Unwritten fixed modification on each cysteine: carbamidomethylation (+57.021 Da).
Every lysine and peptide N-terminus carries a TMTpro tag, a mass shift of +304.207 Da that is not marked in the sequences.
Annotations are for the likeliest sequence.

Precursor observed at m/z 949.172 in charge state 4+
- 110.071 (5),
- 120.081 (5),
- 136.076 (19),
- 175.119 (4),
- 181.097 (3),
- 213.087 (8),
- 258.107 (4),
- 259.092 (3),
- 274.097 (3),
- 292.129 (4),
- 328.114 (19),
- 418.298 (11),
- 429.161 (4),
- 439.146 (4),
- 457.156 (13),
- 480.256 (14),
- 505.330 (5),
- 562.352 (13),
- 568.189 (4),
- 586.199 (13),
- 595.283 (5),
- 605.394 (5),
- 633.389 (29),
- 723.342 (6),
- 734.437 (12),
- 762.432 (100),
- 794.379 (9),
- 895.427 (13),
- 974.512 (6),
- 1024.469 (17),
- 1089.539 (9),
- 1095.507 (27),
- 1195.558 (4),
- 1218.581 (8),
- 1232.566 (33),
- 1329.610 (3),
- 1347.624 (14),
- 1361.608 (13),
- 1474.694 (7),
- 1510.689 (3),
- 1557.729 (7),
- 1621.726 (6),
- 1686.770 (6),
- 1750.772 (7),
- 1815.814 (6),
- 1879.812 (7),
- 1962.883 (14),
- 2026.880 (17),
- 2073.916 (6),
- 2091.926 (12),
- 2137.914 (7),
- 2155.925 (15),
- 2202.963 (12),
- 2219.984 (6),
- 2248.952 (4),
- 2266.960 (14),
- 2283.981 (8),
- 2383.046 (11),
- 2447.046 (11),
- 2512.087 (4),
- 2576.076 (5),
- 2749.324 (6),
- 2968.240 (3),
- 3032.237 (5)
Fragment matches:
ion	m/z
H immonium	110.071
F immonium	120.081
Y immonium	136.076
y1	175.119
int PD	213.087
int QE	258.107
int EE	259.092
int YQ	292.129
int PDD	328.114
b1	418.298
int EPDD	457.156
y4	480.256
b2	505.330
b3	562.352
int PDDEE	586.199
y5	595.283
a4	605.394
b4	633.389
y6	723.342
a5	734.437
b5	762.432
y7	794.379
y8	895.427
b7	974.512
y9	1024.469
b8	1089.539
y10	1095.507
b9	1218.581
y11	1232.566
b10-H2O	1329.610
b10	1347.624
y12	1361.608
y13	1474.694
b11	1510.689
y14-CH4SO	1557.729
y14	1621.726
y15-CH4SO	1686.770
y15	1750.772
y16-CH4SO	1815.814
y16	1879.812
y17-CH4SO	1962.883
y17	2026.880
y18-CH4SO	2091.926
y18-H2O	2137.914
y18	2155.925
y19-CH4SO	2219.984
y19-NH3	2266.960
y19	2283.981
y20-CH4SO	2383.046
y20	2447.046
y21-CH4SO	2512.087
y21	2576.076
y25-CH4SO	2968.240
y25	3032.237
Shortlist:
1. LSGAEPDDEEYQEFEEM(ox)LEHAETAQDFASR (confidence 0.99)
Modifications: oxidation on M17
Molecular formula: C155[13C]7H238N38[15N]2O63S
Calculated mass: 3792.6546 Da
Matched intensity: 93%
Bonds covered: 26 of 29
Order not fixed by the main ion series: P6-D7, F27-S29

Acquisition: Organism(s): Rattus norvegicus. Experimental condition: material: hippocampus; time: young adult (8 weeks old at start); tmt mix: ethanol gavage and water gavage rats; fraction: 24. enzyme=trypsin. For these measurements the instrument was Q Exactive HF.